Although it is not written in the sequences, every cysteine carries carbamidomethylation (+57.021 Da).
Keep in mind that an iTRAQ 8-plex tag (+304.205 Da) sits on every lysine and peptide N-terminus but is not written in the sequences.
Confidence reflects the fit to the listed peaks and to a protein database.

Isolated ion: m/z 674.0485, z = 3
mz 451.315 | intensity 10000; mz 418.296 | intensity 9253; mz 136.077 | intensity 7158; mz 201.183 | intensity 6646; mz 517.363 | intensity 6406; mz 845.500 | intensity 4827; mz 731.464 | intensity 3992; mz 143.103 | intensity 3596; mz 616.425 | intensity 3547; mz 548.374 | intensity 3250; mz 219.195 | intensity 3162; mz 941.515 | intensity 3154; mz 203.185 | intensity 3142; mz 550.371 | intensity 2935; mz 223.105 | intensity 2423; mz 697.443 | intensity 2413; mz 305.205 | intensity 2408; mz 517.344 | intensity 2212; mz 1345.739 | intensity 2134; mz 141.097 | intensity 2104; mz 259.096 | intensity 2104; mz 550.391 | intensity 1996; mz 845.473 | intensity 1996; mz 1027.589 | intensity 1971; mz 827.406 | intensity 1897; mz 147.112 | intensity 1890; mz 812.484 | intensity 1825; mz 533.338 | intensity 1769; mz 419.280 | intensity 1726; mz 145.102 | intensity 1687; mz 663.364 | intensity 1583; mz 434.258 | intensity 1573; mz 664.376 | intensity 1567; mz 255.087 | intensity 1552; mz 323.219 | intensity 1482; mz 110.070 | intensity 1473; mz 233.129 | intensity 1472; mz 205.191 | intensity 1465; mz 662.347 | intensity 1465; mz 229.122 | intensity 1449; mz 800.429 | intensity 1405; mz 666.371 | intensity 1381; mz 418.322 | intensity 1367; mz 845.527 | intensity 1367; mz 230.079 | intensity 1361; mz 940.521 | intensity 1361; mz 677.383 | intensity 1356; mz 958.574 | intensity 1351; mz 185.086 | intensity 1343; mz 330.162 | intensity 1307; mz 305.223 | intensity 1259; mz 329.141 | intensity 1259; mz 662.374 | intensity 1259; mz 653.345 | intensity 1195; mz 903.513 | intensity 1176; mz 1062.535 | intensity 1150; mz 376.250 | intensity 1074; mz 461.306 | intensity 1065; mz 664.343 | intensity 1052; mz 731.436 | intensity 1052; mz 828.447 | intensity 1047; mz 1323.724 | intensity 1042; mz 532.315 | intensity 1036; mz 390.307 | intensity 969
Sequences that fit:
1. LVVDNISYDFVK (0.99)
Molecular formula: C80[13C]14H150N20[15N]2O26
Calculated monoisotopic mass: 2019.1502 Da
Precursor mass error: -13.1 ppm
Protein's organism: Arachis hypogaea
Residues the ladder does not order: S7-Y8
Assignments:
m/z 136.077: immonium Y
m/z 390.307: a1
m/z 418.296: b1
m/z 451.315: y1
m/z 517.363: b2
m/z 550.391: y2
m/z 616.425: b3
m/z 697.443: y3
m/z 731.464: b4
m/z 812.484: y4
m/z 845.500: b5
m/z 958.574: b6
m/z 1027.589: b7-H2O
m/z 1323.724: b9

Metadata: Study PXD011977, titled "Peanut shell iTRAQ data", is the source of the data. The sample comes from Arachis hypogaea. The sample: run type: fraction series; material: shell; extract: high-pH reversed-phase peptide fraction; itraq channels: mixed treatment conditions. enzyme=trypsin. The instrument used was TripleTOF 5600.